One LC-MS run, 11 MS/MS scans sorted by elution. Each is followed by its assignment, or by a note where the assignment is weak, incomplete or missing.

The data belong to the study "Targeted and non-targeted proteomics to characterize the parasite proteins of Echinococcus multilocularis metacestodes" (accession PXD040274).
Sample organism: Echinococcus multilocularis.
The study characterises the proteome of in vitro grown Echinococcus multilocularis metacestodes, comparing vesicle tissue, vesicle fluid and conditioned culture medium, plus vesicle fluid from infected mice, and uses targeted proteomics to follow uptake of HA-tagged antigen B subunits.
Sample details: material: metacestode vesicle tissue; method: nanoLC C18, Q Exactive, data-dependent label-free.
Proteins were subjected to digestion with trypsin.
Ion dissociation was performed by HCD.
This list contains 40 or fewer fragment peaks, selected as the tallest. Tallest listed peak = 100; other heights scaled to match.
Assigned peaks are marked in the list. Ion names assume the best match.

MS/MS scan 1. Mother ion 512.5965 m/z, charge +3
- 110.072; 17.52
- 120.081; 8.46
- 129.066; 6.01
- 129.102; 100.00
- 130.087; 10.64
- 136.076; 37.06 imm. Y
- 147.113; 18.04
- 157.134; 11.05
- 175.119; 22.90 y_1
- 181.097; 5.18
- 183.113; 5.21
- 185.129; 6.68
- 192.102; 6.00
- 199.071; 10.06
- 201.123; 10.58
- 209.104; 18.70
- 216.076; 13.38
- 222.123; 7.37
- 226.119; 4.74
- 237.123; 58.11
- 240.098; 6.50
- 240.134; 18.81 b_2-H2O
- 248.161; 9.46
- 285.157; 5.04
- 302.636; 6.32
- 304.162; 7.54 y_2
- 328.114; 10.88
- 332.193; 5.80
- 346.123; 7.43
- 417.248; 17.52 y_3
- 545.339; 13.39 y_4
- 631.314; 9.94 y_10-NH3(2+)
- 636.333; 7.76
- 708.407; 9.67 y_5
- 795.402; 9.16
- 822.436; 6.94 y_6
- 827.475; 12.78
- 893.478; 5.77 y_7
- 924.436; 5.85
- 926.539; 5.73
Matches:
1) EKQEQANYKLER 95%
Mods: none; Monoisotopic mass: 1534.7740 Da; Protein: U1 small nuclear ribonucleoprotein 70 kDa (EmuJ_001019100, A0A068YGP8); Taxon: Echinococcus multilocularis; Neutral mass: 1534.768 Da

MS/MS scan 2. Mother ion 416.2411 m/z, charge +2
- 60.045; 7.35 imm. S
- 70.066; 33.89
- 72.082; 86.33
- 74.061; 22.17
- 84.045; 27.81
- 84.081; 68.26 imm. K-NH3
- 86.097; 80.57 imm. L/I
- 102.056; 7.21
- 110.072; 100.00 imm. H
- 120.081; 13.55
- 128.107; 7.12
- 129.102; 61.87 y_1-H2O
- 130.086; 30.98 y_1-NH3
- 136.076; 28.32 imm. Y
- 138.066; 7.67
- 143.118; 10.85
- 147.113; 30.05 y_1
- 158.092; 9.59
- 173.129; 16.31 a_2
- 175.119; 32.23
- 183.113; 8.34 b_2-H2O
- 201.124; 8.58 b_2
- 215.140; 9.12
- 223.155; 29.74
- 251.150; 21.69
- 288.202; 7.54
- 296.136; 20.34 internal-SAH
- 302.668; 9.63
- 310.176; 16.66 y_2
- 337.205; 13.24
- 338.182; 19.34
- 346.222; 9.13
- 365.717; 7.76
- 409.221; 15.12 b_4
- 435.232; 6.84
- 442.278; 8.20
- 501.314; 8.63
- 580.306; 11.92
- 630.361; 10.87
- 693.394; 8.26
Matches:
1) ISAHLYK 75%
2) other 25%
Neutral mass: 830.468 Da

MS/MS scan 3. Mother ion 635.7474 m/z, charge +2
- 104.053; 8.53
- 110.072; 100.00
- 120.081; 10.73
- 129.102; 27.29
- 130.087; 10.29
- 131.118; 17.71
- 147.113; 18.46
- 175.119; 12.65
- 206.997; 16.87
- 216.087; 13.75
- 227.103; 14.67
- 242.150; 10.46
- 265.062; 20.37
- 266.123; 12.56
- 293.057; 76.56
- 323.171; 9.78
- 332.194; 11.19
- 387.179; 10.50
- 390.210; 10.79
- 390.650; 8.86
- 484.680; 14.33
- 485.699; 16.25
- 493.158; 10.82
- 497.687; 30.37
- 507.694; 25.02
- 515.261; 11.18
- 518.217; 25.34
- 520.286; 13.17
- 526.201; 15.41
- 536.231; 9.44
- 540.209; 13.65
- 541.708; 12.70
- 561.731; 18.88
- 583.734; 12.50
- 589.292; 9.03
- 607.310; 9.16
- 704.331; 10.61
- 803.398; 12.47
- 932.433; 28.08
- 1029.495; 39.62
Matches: unknown
Neutral mass: 1269.480 Da

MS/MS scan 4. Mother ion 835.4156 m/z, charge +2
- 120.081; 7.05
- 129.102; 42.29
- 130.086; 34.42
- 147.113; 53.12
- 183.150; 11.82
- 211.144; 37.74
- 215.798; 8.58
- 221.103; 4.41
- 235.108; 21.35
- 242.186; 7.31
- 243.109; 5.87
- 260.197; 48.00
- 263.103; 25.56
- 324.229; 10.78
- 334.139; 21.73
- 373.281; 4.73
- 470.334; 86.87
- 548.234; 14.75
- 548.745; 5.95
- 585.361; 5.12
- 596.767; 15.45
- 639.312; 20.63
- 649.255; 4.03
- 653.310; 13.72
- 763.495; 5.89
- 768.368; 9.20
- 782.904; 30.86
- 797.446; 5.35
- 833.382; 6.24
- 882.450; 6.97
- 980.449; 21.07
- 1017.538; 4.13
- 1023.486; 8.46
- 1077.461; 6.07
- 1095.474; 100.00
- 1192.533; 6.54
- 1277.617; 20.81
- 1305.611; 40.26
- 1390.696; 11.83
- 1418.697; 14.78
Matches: unassigned
Neutral mass: 1668.817 Da

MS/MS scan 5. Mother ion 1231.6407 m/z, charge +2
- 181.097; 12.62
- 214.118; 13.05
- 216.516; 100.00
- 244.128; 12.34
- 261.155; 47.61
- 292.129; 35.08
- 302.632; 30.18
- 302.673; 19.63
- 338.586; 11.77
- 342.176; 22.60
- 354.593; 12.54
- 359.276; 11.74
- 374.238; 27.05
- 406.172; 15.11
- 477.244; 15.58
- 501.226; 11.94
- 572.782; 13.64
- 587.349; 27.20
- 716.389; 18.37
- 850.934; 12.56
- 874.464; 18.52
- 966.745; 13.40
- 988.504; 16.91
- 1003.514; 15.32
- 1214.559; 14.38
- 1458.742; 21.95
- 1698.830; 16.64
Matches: not identified
Neutral mass: 2461.267 Da

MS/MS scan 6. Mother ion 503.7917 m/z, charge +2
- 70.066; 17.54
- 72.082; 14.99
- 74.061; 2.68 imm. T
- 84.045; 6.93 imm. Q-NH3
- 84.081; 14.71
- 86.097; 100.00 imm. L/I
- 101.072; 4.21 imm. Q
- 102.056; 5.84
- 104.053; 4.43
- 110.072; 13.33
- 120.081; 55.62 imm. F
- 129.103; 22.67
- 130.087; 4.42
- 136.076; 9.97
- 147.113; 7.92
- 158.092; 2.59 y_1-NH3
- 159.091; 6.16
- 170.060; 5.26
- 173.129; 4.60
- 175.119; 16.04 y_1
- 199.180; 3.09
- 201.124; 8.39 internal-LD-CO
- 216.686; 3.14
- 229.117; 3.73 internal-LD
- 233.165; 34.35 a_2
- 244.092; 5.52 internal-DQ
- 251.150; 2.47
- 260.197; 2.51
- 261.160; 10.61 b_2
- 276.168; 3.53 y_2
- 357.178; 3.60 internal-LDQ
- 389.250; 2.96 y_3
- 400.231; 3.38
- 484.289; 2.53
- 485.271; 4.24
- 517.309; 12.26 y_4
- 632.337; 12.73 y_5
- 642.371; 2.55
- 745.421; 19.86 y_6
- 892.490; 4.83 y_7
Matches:
1) LFLDQLTR selected as M+1 90%
Mods: none; Monoisotopic mass: 1004.5655 Da; Neutral mass: 1005.569 Da (M+1 peak)

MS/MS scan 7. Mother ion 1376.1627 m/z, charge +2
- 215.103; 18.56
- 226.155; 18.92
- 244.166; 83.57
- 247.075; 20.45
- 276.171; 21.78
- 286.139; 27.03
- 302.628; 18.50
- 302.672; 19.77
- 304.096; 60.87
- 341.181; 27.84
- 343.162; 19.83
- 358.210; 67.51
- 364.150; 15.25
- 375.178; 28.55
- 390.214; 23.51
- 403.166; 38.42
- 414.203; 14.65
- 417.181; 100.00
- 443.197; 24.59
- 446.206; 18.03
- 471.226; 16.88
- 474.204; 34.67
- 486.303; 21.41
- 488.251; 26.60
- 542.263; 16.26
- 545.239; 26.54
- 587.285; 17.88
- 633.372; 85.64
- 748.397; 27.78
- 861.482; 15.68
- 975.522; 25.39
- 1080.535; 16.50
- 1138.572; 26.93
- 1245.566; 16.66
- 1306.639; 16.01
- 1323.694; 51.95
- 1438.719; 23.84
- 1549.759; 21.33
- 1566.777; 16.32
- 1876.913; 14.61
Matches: no reliable match
Neutral mass: 2750.311 Da

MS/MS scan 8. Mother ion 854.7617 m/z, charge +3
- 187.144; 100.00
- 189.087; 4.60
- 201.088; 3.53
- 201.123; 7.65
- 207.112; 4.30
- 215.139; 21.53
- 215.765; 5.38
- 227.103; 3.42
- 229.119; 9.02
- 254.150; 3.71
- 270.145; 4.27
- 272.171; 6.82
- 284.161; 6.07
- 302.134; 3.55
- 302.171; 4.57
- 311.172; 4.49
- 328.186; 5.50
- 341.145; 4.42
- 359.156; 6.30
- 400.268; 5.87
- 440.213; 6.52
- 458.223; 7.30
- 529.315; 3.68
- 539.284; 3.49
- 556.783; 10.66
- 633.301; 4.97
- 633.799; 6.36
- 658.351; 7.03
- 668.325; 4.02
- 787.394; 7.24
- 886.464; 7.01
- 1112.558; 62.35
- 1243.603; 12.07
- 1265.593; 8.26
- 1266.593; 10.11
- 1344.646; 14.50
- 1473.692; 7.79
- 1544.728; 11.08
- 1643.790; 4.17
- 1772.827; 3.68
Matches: no confident match
Neutral mass: 2561.263 Da

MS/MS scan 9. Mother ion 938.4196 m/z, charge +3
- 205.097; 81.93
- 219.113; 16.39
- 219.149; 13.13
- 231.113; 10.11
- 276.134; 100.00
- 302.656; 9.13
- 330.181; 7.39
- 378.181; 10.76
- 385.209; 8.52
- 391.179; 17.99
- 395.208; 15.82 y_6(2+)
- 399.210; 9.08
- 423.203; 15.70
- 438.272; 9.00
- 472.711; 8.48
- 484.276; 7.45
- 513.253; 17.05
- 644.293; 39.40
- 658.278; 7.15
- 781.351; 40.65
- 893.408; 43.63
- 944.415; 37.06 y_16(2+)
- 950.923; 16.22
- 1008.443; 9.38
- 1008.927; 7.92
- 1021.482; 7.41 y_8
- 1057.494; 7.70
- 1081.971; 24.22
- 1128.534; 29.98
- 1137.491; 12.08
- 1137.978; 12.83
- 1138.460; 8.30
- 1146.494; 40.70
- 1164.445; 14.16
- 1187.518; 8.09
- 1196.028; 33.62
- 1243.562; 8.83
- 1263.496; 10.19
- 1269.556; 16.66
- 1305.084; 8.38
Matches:
1) FFSSGDTSPSSFASMQQTMQQQVMR 35%
2) other 65%
Neutral mass: 2812.237 Da

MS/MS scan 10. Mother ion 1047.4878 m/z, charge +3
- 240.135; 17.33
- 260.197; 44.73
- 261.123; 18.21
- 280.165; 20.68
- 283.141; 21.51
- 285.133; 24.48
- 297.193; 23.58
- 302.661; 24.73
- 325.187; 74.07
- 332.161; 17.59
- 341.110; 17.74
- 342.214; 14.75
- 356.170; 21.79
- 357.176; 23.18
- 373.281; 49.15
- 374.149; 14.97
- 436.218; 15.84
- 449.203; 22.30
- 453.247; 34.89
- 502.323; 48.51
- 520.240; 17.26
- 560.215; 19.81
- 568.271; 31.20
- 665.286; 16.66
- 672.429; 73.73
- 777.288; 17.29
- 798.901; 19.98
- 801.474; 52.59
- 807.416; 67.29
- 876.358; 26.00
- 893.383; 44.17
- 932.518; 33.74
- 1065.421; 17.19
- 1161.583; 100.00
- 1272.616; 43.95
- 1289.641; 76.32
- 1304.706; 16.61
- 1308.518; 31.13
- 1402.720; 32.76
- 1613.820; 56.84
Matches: unidentified
Neutral mass: 3139.442 Da
Some peaks fit a peptide that may have been co-isolated: YGLDAC(cam)NVGDEGGFAPNIQDNMEGLELLK, charge 3, m/z 1047.15; its peaks: y_2 260.20, y_3 373.28, b_4 449.20, y_4 502.32, b_5 520.24, y_6 672.43, y_7 801.47, b_8 893.38, y_8 932.52, y_10 1161.58, y_11 1289.64, b_13 1308.52, y_12 1402.72, y_14 1613.82

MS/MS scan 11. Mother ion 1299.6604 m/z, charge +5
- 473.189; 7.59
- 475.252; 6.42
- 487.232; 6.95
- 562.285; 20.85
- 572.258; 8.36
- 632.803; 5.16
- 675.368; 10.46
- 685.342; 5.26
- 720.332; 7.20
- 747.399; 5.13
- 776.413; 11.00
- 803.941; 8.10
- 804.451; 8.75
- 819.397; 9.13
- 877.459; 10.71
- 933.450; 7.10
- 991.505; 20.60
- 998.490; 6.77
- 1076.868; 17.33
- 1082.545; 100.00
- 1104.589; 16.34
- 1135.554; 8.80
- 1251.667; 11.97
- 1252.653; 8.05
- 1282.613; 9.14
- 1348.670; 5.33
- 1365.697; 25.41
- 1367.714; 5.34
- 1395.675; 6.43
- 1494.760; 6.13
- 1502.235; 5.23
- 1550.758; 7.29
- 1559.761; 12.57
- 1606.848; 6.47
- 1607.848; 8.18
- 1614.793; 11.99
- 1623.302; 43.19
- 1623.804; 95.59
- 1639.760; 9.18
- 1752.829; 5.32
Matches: unknown
Neutral mass: 6493.266 Da